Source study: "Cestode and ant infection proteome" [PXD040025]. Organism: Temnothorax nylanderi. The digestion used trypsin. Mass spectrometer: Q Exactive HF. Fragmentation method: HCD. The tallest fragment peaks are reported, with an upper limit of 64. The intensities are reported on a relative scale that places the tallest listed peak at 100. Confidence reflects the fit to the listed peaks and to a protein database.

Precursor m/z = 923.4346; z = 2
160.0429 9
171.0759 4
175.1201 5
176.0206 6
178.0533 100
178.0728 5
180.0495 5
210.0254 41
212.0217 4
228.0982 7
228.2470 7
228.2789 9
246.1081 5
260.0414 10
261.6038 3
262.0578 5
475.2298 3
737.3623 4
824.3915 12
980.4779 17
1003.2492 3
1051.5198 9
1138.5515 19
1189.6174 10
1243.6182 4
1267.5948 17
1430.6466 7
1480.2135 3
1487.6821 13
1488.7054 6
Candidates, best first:
1. STGLGYESAGVSYVNGER, 0.99
Modified residues: none; Formula: C78H120N22O30; Calculated monoisotopic mass: 1844.8541 Da; Precursor mass error: +0.3 ppm; Share of listed intensity explained: 34%; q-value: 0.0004
Explained peaks:
160.0429 9 ?
171.0759 4 b2-H2O
175.1201 5 y1
176.0206 6 ?
178.0533 100 ?
178.0728 5 ?
180.0495 5 ?
210.0254 41 ?
212.0217 4 ?
228.0982 7 b3-H2O
228.2470 7 ?
228.2789 9 ?
246.1081 5 b3
260.0414 10 ?
261.6038 3 ?
262.0578 5 ?
475.2298 3 y4
737.3623 4 y6
824.3915 12 y7
980.4779 17 y9
1003.2492 3 ?
1051.5198 9 y10
1138.5515 19 y11
1189.6174 10 ?
1243.6182 4 ?
1267.5948 17 y12
1430.6466 7 y13
1480.2135 3 ?
1487.6821 13 y14
1488.7054 6 ?